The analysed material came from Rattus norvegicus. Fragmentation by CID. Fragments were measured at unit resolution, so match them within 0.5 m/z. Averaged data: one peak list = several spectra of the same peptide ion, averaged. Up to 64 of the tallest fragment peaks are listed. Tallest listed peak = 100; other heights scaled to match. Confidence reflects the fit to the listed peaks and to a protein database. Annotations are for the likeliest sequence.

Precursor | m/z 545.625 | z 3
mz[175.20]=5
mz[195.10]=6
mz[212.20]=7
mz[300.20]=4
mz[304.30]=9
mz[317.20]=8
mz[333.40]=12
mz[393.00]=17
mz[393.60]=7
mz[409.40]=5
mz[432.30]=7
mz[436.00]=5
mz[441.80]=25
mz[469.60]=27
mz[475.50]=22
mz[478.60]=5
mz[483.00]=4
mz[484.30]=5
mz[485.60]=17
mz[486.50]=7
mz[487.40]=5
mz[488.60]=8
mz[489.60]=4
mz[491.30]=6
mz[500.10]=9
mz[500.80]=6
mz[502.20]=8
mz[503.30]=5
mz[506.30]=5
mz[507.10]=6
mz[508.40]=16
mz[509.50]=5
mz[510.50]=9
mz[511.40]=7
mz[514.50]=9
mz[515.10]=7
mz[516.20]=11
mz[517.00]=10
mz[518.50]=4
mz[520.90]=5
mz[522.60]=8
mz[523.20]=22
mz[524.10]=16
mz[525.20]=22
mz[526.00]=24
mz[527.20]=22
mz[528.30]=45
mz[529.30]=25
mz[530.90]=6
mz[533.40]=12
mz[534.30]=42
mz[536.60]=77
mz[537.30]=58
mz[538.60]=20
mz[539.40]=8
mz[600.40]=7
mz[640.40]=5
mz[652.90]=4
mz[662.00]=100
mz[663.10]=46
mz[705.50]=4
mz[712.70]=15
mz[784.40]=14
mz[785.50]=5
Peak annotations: 175.20 is y1 +R, 432.30 is y4 +GSI, 784.40 is y8, 393.00 is y8 2+, 485.60 is y10 2+ +GK, 520.90 is y11 2+ +A, 662.00 is y14 2+ +PQG, 441.80 is y14 3+, 712.70 is y15 2+ +T, 212.20 is b2 +NP, 525.20 is b11 2+, 195.10 is b2-NH3, 785.50 is y8 iso1
Interpretation: NPTPQGAGKPTGPGSIR (prob. 99%)
Modified residues: none
Calculated mass: 1633.8536 Da
Taxon: Rattus norvegicus
Order taken from the database: N1-P2, P4-G6, G8-K9, P10-T11, G12-P13, G14-I16